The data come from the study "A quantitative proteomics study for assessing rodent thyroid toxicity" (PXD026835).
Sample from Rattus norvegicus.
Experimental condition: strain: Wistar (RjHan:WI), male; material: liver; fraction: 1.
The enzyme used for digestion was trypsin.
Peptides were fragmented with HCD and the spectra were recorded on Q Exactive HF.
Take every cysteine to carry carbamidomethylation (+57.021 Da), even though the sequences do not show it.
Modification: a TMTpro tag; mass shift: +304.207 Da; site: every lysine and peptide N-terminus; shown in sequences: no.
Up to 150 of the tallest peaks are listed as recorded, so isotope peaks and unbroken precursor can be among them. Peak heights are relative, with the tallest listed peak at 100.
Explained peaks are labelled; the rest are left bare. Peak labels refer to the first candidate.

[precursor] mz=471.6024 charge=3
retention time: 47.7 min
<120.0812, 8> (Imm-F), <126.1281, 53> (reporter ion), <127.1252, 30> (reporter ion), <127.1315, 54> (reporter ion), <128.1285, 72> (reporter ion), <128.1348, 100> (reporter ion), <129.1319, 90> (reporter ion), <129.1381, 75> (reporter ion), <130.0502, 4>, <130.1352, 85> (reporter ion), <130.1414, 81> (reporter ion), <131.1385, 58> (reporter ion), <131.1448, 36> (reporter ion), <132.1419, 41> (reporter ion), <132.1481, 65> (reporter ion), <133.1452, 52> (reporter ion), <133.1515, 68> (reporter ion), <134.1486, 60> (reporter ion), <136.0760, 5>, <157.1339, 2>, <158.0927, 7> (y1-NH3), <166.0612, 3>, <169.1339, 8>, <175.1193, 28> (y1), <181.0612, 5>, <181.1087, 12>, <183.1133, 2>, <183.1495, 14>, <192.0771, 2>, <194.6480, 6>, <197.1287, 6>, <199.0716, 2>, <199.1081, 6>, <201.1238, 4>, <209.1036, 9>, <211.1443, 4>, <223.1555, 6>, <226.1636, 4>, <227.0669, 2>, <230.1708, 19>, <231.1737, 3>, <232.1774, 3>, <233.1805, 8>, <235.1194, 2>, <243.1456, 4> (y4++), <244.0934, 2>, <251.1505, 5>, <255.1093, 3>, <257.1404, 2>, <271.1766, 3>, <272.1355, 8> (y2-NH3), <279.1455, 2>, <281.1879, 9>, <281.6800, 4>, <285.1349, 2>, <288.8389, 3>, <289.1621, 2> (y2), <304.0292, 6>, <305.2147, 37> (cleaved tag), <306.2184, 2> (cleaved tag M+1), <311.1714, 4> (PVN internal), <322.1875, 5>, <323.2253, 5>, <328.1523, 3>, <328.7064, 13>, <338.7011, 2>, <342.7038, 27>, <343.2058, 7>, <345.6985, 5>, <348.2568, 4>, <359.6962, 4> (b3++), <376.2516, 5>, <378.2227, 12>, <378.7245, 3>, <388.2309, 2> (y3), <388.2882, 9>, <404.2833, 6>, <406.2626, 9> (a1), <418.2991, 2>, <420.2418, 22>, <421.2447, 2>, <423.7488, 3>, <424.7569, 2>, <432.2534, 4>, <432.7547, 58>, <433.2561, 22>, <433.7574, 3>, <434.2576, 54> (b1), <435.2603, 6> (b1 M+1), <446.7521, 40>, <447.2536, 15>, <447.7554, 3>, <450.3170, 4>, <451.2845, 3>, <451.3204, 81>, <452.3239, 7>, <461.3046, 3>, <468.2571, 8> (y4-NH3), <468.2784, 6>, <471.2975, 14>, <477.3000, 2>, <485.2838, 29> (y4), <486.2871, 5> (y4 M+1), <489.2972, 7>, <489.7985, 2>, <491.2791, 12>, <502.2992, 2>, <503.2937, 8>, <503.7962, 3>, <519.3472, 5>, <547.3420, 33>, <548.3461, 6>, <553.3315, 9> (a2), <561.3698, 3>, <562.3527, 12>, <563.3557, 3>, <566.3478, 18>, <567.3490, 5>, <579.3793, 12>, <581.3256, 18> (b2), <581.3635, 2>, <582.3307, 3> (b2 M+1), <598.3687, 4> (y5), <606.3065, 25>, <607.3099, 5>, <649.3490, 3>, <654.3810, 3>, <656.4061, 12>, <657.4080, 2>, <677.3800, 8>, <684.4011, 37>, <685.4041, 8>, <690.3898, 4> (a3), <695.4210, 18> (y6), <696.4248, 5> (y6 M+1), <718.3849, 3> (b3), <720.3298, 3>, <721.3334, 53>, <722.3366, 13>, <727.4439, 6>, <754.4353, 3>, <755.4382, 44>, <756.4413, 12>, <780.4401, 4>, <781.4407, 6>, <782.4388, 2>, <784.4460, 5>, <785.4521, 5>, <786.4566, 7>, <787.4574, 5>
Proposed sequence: EFHPLPVNR 99%
Modified residues: only the fixed ones
Molecular formula: C59[13C]7H102N16[15N]2O16
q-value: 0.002
Protein match: FGGY carbohydrate kinase domain-containing protein (Fggy, F1LSP9)
Location: 126-134
Protein's organism: Rattus norvegicus
Order not fixed by the main ion series: none